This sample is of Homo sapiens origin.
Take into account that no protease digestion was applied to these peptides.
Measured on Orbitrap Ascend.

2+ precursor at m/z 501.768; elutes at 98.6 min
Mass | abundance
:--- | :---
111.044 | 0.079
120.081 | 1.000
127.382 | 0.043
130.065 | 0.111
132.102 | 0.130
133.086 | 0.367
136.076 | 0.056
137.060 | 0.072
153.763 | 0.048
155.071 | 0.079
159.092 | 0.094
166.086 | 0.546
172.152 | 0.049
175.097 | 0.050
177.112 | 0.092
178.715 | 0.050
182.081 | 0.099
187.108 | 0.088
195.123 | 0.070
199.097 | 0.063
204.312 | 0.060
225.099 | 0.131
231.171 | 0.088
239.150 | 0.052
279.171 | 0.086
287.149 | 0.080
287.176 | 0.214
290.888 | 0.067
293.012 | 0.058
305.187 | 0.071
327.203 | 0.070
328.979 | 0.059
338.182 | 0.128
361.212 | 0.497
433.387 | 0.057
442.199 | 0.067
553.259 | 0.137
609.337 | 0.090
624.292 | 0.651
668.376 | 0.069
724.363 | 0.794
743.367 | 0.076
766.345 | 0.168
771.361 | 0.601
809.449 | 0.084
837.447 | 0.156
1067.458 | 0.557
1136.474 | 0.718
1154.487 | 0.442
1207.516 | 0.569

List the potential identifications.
{"SHITGLDLF": "99%"}

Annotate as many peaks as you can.
F immonium 120.081, y1 166.086, b2 225.099, y2 279.171, b3 338.182, b6 609.337, b7 724.363, a8 809.449, b8 837.447